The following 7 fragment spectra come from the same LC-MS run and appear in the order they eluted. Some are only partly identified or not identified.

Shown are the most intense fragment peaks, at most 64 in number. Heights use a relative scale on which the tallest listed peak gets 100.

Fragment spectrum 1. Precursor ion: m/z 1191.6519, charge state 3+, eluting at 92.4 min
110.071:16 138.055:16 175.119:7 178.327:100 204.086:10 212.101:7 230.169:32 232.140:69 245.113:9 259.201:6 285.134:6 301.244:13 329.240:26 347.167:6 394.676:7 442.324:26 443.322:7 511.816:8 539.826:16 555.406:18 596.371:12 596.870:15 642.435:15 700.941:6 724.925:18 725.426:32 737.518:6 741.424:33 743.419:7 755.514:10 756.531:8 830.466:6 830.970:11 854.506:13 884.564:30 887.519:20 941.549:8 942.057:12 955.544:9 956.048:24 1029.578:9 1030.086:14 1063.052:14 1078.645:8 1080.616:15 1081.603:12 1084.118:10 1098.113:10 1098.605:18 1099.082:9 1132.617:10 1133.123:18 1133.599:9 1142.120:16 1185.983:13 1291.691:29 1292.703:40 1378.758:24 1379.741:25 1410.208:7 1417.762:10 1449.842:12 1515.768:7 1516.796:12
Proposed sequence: (+229.16)-VLLSLEHGLWAPNLHFHSPNPEIPALLDGR via the M+1 peak
Estimated confidence: 85%
Other contenders: (+229.16)-VLLSLEHGLWAPN(+0.98)LHFHSPNPEIPALLDGR, 15%
Either deamidation, or the instrument picked a heavier isotope.
Chemical formula: C163[13C]4H256N43[15N]O43
Intensity explained: 57%
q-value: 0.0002
Source protein: Fatty acid synthase (FASN, P49327)
Precursor neutral mass: 3571.934 Da (M+1 peak)
Peak labels (first sequence):
110.071 16 imm H
138.055 16 unknown
175.119 7 y1
178.327 100 unknown
204.086 10 unknown
212.101 7 internal PN
230.169 32 intact tag
232.140 69 y2
245.113 9 unknown
259.201 6 unknown
285.134 6 internal HF
301.244 13 a1
329.240 26 b1
347.167 6 y3
394.676 7 unknown
442.324 26 b2
443.322 7 unknown
511.816 8 unknown
539.826 16 b8^2
555.406 18 b3
596.371 12 b9^2
596.870 15 b9^2 M+1
642.435 15 b4
700.941 6 unknown
724.925 18 b11^2
725.426 32 b11^2 M+1
737.518 6 b5-H2O
741.424 33 y7
743.419 7 unknown
755.514 10 b5
756.531 8 unknown
830.466 6 b13^2
830.970 11 b13^2 M+1
854.506 13 y8
884.564 30 b6
887.519 20 unknown
941.549 8 unknown
942.057 12 unknown
955.544 9 b15^2
956.048 24 b15^2 M+1
1029.578 9 unknown
1030.086 14 unknown
1063.052 14 unknown
1078.645 8 b8
1080.616 15 y10
1081.603 12 unknown
1084.118 10 unknown
1098.113 10 unknown
1098.605 18 unknown
1099.082 9 unknown
1132.617 10 b18-NH3^2
1133.123 18 b18-NH3^2 M+1
1133.599 9 unknown
1142.120 16 unknown
1185.983 13 unknown
1291.691 29 y12
1292.703 40 y12 M+1
1378.758 24 unknown
1379.741 25 unknown
1410.208 7 unknown
1417.762 10 unknown
1449.842 12 unknown
1515.768 7 y14
1516.796 12 unknown

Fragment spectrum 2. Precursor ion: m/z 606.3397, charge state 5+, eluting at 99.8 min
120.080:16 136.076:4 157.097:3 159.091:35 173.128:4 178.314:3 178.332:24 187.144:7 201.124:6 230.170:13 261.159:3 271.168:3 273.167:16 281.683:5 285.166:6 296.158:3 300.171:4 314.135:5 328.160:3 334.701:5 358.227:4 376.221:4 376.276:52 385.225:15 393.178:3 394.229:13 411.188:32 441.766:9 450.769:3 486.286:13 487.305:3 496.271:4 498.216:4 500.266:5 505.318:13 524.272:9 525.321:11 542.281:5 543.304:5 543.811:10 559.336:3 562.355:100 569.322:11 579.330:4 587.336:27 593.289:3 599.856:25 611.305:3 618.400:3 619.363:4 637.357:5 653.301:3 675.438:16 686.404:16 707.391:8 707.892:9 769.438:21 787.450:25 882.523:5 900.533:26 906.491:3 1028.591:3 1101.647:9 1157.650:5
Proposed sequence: (+229.16)-AGQTVTIWAANAGVTASPPTDLIWK(+229.16) via the M+1 peak
Estimated confidence: 99%
Chemical formula: C133[13C]8H222N32[15N]2O39
Intensity explained: 69%
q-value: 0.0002
Source protein: Lamin-B1 (LMNB1, P20700)
Precursor neutral mass: 3026.662 Da (M+1 peak)
Peak labels:
120.080 16 unknown
136.076 4 unknown
157.097 3 internal GV
159.091 35 imm W
173.128 4 internal TV-CO
178.314 3 unknown
178.332 24 unknown
187.144 7 unknown
201.124 6 internal TV
230.170 13 intact tag
261.159 3 unknown
271.168 3 unknown
273.167 16 y2-NH3^2
281.683 5 y2^2
285.166 6 unknown
296.158 3 internal PPT
300.171 4 internal IW
314.135 5 internal PTD
328.160 3 internal AANA
334.701 5 unknown
358.227 4 b2
376.221 4 unknown
376.276 52 y1
385.225 15 unknown
393.178 3 unknown
394.229 13 unknown
411.188 32 internal PPTD
441.766 9 unknown
450.769 3 unknown
486.286 13 b3
487.305 3 unknown
496.271 4 unknown
498.216 4 unknown
500.266 5 unknown
505.318 13 unknown
524.272 9 internal PPTDL
525.321 11 unknown
542.281 5 unknown
543.304 5 unknown
543.811 10 unknown
559.336 3 a4
562.355 100 y2
569.322 11 b4-H2O
579.330 4 unknown
587.336 27 b4
593.289 3 unknown
599.856 25 y8^2
611.305 3 unknown
618.400 3 unknown
619.363 4 unknown
637.357 5 internal PPTDLI
653.301 3 unknown
675.438 16 y3
686.404 16 b5
707.391 8 unknown
707.892 9 unknown
769.438 21 b6-H2O
787.450 25 b6
882.523 5 b7-H2O
900.533 26 b7
906.491 3 unknown
1028.591 3 unknown
1101.647 9 y7
1157.650 5 b9

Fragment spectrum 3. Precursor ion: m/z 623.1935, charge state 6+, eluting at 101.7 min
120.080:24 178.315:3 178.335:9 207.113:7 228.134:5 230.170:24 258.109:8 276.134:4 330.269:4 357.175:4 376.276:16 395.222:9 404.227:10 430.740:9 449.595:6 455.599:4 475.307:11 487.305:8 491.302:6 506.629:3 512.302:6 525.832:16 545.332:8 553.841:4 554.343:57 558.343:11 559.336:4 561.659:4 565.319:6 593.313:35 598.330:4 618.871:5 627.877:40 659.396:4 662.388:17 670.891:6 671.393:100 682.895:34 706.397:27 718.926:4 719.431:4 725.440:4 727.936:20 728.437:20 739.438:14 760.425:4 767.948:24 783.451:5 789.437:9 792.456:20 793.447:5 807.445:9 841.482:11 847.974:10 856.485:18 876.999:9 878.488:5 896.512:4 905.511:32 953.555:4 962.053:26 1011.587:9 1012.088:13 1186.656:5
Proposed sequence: (+229.16)-FSELTAEK(+229.16)LGFAGLVQEISFGTTK(+229.16)DK(+229.16) via the M+1 peak
Estimated confidence: 99%
Chemical formula: C160[13C]16H282N34[15N]4O49
Intensity explained: 87%
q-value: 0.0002
Source protein: T-complex protein 1 subunit epsilon (CCT5, P48643)
Precursor neutral mass: 3733.117 Da (M+1 peak)
Peak labels:
120.080 24 imm F
178.315 3 unknown
178.335 9 unknown
207.113 7 unknown
228.134 5 internal VQ
230.170 24 intact tag
258.109 8 internal QE
276.134 4 internal GFA
330.269 4 unknown
357.175 4 internal VQE
376.276 16 y1
395.222 9 unknown
404.227 10 unknown
430.740 9 unknown
449.595 6 unknown
455.599 4 unknown
475.307 11 y4^2
487.305 8 internal EK(+229.16)
491.302 6 y2
506.629 3 unknown
512.302 6 unknown
525.832 16 y5^2
545.332 8 y6-H2O^2
553.841 4 unknown
554.343 57 y6^2
558.343 11 internal AEK(+229.16)
559.336 4 unknown
561.659 4 unknown
565.319 6 a3
593.313 35 b3
598.330 4 unknown
618.871 5 y7-H2O^2
627.877 40 y7^2
659.396 4 internal TAEK(+229.16)
662.388 17 y8-H2O^2
670.891 6 unknown
671.393 100 y8^2
682.895 34 b8^2
706.397 27 b4
718.926 4 y9-H2O^2
719.431 4 y9-H2O^2 M+1
725.440 4 unknown
727.936 20 y9^2
728.437 20 y9^2 M+1
739.438 14 b9^2
760.425 4 unknown
767.948 24 b10^2
783.451 5 y10-H2O^2
789.437 9 b5-H2O
792.456 20 y10^2
793.447 5 unknown
807.445 9 b5
841.482 11 b11^2
847.974 10 y11-NH3^2
856.485 18 y11^2
876.999 9 b12^2
878.488 5 b6
896.512 4 b13-H2O^2
905.511 32 b13^2
953.555 4 unknown
962.053 26 b14^2
1011.587 9 b15^2
1012.088 13 b15^2 M+1
1186.656 5 unknown

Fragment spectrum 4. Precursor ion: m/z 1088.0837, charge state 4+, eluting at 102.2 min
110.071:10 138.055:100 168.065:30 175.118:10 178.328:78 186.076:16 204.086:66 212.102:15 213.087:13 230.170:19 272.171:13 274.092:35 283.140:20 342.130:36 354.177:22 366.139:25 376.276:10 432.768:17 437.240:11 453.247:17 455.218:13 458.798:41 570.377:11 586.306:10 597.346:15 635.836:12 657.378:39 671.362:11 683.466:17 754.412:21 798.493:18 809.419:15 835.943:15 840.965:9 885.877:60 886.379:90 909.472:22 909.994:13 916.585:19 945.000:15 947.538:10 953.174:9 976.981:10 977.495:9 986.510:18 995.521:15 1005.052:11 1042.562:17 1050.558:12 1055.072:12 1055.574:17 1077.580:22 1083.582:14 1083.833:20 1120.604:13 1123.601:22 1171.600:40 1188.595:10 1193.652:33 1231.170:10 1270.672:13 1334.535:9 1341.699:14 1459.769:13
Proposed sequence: (+229.16)-TLK(+229.16)N(+0.98)GTTTAC(+57.02)YFATIHTDSSLLLADITDK(+229.16)FGQR via the M+1 peak
Estimated confidence: 80%
Other contenders: something unlisted, 20%
Precursor neutral mass: 4348.306 Da (M+1 peak)
Peak labels:
110.071 10 imm H
138.055 100 unknown
168.065 30 unknown
175.118 10 y1
178.328 78 unknown
186.076 16 unknown
204.086 66 unknown
212.102 15 unknown
213.087 13 unknown
230.170 19 intact tag
272.171 13 unknown
274.092 35 unknown
283.140 20 unknown
342.130 36 unknown
354.177 22 unknown
366.139 25 unknown
376.276 10 unknown
432.768 17 y5^2
437.240 11 unknown
453.247 17 unknown
455.218 13 unknown
458.798 41 b4^2
570.377 11 unknown
586.306 10 unknown
597.346 15 y8^2
635.836 12 unknown
657.378 39 unknown
671.362 11 unknown
683.466 17 unknown
754.412 21 b10^2
798.493 18 unknown
809.419 15 unknown
835.943 15 b11^2
840.965 9 unknown
885.877 60 unknown
886.379 90 unknown
909.472 22 b12^2
909.994 13 unknown
916.585 19 b4
945.000 15 b13^2
947.538 10 unknown
953.174 9 unknown
976.981 10 unknown
977.495 9 unknown
986.510 18 b14-H2O^2
995.521 15 b14^2
1005.052 11 unknown
1042.562 17 unknown
1050.558 12 unknown
1055.072 12 y17^2
1055.574 17 y17^2 M+1
1077.580 22 unknown
1083.582 14 precursor-NH3^4
1083.833 20 precursor-NH3^4 M+1
1120.604 13 unknown
1123.601 22 y18^2
1171.600 40 unknown
1188.595 10 unknown
1193.652 33 unknown
1231.170 10 unknown
1270.672 13 unknown
1334.535 9 unknown
1341.699 14 unknown
1459.769 13 unknown

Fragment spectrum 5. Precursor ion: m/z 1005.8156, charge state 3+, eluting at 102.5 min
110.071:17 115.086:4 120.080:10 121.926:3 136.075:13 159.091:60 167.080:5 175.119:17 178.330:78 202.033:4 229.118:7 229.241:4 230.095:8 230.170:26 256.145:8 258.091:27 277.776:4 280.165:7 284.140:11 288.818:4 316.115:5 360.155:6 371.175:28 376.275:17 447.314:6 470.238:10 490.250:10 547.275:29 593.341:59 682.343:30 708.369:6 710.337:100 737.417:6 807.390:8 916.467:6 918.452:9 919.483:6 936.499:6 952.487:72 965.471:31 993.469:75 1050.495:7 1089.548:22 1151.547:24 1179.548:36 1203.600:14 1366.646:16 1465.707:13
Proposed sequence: (+229.16)-MEGYPWWPC(+57.02)LVYNHPFDGTFIR via the M+1 peak
Estimated confidence: 99%
Chemical formula: C141[13C]4H197N32[15N]O34S2
Intensity explained: 81%
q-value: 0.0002
Source protein: DNA mismatch repair protein Msh6 (MSH6, P52701)
Precursor neutral mass: 3014.425 Da (M+1 peak)
Peak labels:
110.071 17 imm H
115.086 4 unknown
120.080 10 imm F
121.926 3 unknown
136.075 13 imm Y
159.091 60 imm W
167.080 5 unknown
175.119 17 y1
178.330 78 unknown
202.033 4 unknown
229.118 7 unknown
229.241 4 unknown
230.095 8 internal PC(+57.02)-CO
230.170 26 intact tag
256.145 8 internal PW-CO
258.091 27 internal PC(+57.02)
277.776 4 unknown
280.165 7 unknown
284.140 11 internal PW
288.818 4 unknown
316.115 5 unknown
360.155 6 internal PFD
371.175 28 internal PC(+57.02)L
376.275 17 unknown
447.314 6 unknown
470.238 10 unknown
490.250 10 b2
547.275 29 b3
593.341 59 y5
682.343 30 a4
708.369 6 y6
710.337 100 b4
737.417 6 unknown
807.390 8 b5
916.467 6 unknown
918.452 9 y15^2
919.483 6 unknown
936.499 6 unknown
952.487 72 y8
965.471 31 a6
993.469 75 b6
1050.495 7 unknown
1089.548 22 y9
1151.547 24 a7
1179.548 36 b7
1203.600 14 y10
1366.646 16 y11
1465.707 13 y12

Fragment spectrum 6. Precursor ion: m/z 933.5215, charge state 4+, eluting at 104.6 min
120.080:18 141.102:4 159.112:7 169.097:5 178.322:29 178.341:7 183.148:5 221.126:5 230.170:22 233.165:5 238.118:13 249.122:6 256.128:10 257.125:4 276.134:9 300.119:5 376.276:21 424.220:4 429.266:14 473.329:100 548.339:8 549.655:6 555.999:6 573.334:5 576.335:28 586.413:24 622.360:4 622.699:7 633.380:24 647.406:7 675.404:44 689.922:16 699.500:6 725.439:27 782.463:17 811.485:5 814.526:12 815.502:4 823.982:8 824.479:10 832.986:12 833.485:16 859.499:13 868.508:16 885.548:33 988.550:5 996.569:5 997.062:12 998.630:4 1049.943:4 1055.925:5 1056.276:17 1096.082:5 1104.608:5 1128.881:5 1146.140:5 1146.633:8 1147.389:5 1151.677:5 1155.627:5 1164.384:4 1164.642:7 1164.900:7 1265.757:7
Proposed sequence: (+229.16)-K(+229.16)VLTYSDLANTAQQSETFQFLADILPK(+229.16) via the M+2 peak
Estimated confidence: 55%
Other contenders: (+229.16)-K(+229.16)VLTYSDLANTAQQSETFQ(+0.98)FLADILPK(+229.16) via the M+1 peak, 15%; (+229.16)-K(+229.16)VLTYSDLANTAQQ(+0.98)SETFQFLADILPK(+229.16) via the M+1 peak, 15%; (+229.16)-K(+229.16)VLTYSDLANTAQ(+0.98)QSETFQFLADILPK(+229.16) via the M+1 peak, 10%
Either deamidation, or the instrument picked a heavier isotope.
Source protein: Chromatin accessibility complex protein 1 (CHRAC1, Q9NRG0)
Precursor neutral mass: 3730.057 Da (M+2 peak)
Peak labels (first sequence):
120.080 18 imm F
141.102 4 unknown
159.112 7 unknown
169.097 5 unknown
178.322 29 unknown
178.341 7 unknown
183.148 5 unknown
221.126 5 unknown
230.170 22 intact tag
233.165 5 unknown
238.118 13 unknown
249.122 6 internal TF
256.128 10 unknown
257.125 4 internal QQ
276.134 9 internal FQ
300.119 5 unknown
376.276 21 y1
424.220 4 unknown
429.266 14 unknown
473.329 100 y2
548.339 8 unknown
549.655 6 unknown
555.999 6 unknown
573.334 5 unknown
576.335 28 unknown
586.413 24 y3
622.360 4 unknown
622.699 7 unknown
633.380 24 b7^2
647.406 7 unknown
675.404 44 unknown
689.922 16 b8^2
699.500 6 y4
725.439 27 b9^2
782.463 17 b10^2
811.485 5 unknown
814.526 12 y5
815.502 4 unknown
823.982 8 b11-H2O^2
824.479 10 b11-NH3^2
832.986 12 b11^2
833.485 16 b11^2 M+1
859.499 13 b12-H2O^2
868.508 16 b12^2
885.548 33 unknown
988.550 5 y15-H2O^2
996.569 5 b14^2
997.062 12 b14^2 M+1
998.630 4 unknown
1049.943 4 unknown
1055.925 5 unknown
1056.276 17 unknown
1096.082 5 b16-NH3^2
1104.608 5 b16^2
1128.881 5 unknown
1146.140 5 unknown
1146.633 8 unknown
1147.389 5 unknown
1151.677 5 unknown
1155.627 5 unknown
1164.384 4 unknown
1164.642 7 unknown
1164.900 7 unknown
1265.757 7 b7

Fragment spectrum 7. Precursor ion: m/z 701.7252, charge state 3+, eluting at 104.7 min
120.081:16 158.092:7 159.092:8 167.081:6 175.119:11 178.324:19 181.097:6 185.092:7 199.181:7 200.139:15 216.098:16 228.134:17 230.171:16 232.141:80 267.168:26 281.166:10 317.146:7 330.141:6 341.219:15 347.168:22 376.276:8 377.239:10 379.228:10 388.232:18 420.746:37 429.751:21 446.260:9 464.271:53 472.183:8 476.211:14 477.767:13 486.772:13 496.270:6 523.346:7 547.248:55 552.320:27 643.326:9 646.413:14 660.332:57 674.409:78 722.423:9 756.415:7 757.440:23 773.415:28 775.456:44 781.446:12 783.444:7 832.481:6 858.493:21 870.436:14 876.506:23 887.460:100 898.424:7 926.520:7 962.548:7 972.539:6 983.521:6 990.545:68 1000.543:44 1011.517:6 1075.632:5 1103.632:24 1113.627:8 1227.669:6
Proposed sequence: (+229.16)-FSPLTTNLINLLAEN(+0.98)GR
Estimated confidence: 99%
Chemical formula: C91[13C]4H156N23[15N]O29
Intensity explained: 75%
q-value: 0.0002
Source protein: ATP synthase peripheral stalk subunit OSCP, mitochondrial (ATP5PO, P48047)
Precursor neutral mass: 2102.154 Da
Peak labels:
120.081 16 imm F
158.092 7 y1-NH3
159.092 8 unknown
167.081 6 internal SP-H2O
175.119 11 y1
178.324 19 unknown
181.097 6 unknown
185.092 7 internal SP
199.181 7 unknown
200.139 15 internal NL-CO
216.098 16 internal TN
228.134 17 internal NL
230.171 16 intact tag
232.141 80 y2
267.168 26 unknown
281.166 10 unknown
317.146 7 internal TTN
330.141 6 y3-NH3
341.219 15 internal NLI
347.168 22 y3
376.276 8 unknown
377.239 10 b1
379.228 10 unknown
388.232 18 unknown
420.746 37 unknown
429.751 21 unknown
446.260 9 b2-H2O
464.271 53 b2
472.183 8 unknown
476.211 14 y4
477.767 13 unknown
486.772 13 unknown
496.270 6 unknown
523.346 7 unknown
547.248 55 y5
552.320 27 unknown
643.326 9 unknown
646.413 14 a4
660.332 57 y6
674.409 78 b4
722.423 9 unknown
756.415 7 unknown
757.440 23 b5-H2O
773.415 28 y7
775.456 44 b5
781.446 12 unknown
783.444 7 unknown
832.481 6 unknown
858.493 21 b6-H2O
870.436 14 y8-NH3
876.506 23 b6
887.460 100 y8
898.424 7 unknown
926.520 7 unknown
962.548 7 a7
972.539 6 b7-H2O
983.521 6 y9-NH3
990.545 68 b7
1000.543 44 y9
1011.517 6 unknown
1075.632 5 a8
1103.632 24 b8
1113.627 8 y10
1227.669 6 y11

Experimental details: The biological material was derived from Homo sapiens. The digesting enzyme was trypsin. Peptides were fragmented with HCD and the spectra were recorded on Orbitrap Fusion Lumos.